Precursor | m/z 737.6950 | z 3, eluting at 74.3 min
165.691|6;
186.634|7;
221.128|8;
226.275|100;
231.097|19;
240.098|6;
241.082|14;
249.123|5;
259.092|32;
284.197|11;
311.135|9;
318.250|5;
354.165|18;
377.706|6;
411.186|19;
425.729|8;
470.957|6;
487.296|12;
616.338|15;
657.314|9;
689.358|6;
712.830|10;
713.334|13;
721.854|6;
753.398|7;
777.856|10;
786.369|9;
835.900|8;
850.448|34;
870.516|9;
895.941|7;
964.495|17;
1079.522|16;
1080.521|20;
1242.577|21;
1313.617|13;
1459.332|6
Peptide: EELGLVEQAYDNPHEALQR
Confidence in the match: 99%
Mods: none
Error: +1.3 ppm
Matched intensity: 59%
Cleavages seen: 9 of 18
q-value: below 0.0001
Species: Chlamydomonas reinhardtii
Measured neutral mass: 2210.063 Da
Order taken from the database: L3-Q8, A16-R19
Marked peaks:
a2 231.10
b2-18 241.08
b2 259.09
LGL internal 284.20
b3-18 354.17
b4-18 411.19
y7^2 425.73
y4 487.30
y5 616.34
y11^2 657.31
y12-17^2 712.83
y12-17^2+i 713.33
y6 753.40
y7 850.45
y8 964.50
y9 1079.52
y9+i 1080.52
y10 1242.58
y11 1313.62

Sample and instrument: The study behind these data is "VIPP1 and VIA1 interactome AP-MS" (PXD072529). Species in the dataset: Synechocystis sp. PCC 6803 and Chlamydomonas reinhardtii. Sample details: extract: co-immunoprecipitation eluate, in-gel trypsin digest. Peptides were produced with trypsin as the protease. Fragmentation by HCD.